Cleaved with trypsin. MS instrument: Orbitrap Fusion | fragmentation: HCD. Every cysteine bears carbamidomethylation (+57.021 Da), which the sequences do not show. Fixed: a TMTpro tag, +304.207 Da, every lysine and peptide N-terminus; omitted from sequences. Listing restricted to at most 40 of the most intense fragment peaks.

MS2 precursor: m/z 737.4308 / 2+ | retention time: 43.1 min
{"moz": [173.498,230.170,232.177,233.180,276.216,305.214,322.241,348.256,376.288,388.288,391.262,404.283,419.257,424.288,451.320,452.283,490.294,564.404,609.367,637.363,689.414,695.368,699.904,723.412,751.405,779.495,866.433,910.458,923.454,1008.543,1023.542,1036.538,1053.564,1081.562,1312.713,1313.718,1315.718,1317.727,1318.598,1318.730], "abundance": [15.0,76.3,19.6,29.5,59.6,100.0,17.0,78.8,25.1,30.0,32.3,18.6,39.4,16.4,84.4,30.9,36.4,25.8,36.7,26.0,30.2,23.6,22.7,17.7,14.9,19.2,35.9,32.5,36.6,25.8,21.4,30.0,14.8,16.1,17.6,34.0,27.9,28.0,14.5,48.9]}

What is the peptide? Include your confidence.
FNESQIK (98%)

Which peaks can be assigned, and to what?
cleaved tag (305.214); a1 (424.288); y1 (451.320); b1 (452.283); y2 (564.404); b3 (695.368); y4 (779.495); b5 (910.458); b6 (1023.542)

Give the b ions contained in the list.
b1, b3, b5 and b6.

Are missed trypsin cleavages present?
Missed cleavages: none.

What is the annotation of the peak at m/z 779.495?
That's y4 at m/z 779.495, in other words the last 4 residues (SQIK), charge 1+.